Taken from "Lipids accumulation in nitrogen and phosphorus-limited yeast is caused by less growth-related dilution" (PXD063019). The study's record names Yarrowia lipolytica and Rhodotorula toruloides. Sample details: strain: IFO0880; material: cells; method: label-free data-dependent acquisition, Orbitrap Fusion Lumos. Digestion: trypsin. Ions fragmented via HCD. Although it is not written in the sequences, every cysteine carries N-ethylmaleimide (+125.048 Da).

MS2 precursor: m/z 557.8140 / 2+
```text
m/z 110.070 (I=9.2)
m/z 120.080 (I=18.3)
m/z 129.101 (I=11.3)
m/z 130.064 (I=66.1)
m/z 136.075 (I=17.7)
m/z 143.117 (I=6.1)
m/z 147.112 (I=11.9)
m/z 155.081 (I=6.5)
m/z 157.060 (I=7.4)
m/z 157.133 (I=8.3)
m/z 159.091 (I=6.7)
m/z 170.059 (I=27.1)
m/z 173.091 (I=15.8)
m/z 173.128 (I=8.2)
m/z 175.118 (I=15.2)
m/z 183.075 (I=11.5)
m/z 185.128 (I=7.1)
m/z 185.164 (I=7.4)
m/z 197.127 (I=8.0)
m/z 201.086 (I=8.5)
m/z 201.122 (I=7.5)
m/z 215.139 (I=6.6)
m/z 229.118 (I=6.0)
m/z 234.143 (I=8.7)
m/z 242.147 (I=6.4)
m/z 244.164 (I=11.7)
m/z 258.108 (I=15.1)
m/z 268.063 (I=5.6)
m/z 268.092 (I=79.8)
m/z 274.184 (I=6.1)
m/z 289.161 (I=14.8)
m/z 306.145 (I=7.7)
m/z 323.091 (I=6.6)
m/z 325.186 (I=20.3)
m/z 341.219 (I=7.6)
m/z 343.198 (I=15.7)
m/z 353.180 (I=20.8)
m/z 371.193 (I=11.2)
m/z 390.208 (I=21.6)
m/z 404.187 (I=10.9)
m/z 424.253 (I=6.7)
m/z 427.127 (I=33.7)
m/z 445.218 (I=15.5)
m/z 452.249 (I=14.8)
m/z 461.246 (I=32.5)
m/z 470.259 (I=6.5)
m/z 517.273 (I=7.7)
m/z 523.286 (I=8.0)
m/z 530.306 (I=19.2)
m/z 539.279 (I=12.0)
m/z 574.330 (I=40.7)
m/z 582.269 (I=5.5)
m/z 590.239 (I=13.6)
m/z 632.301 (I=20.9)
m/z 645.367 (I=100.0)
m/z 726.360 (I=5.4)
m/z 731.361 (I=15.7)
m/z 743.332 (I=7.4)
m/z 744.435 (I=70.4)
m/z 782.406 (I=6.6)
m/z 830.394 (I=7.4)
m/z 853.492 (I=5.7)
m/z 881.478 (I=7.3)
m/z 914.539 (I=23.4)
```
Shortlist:
#1 EAGLVALAGSAR - very high, 99%
Calculated monoisotopic mass: 1113.6142 Da; Error: -0.7 ppm; Intensity explained: 42%; Cleavages seen: 8 of 11
Matched peaks:
175.118,y1
390.208,y4
461.246,y5
574.330,y6
645.367,y7
744.435,y8
914.539,y10
201.086,b2
258.108,b3
371.193,b4
470.259,b5
183.075,b2-H2O
353.180,b4-H2O
452.249,b5-H2O
523.286,b6-H2O
173.091,a2
343.198,a4
242.147,internal AGL
341.219,internal AGLV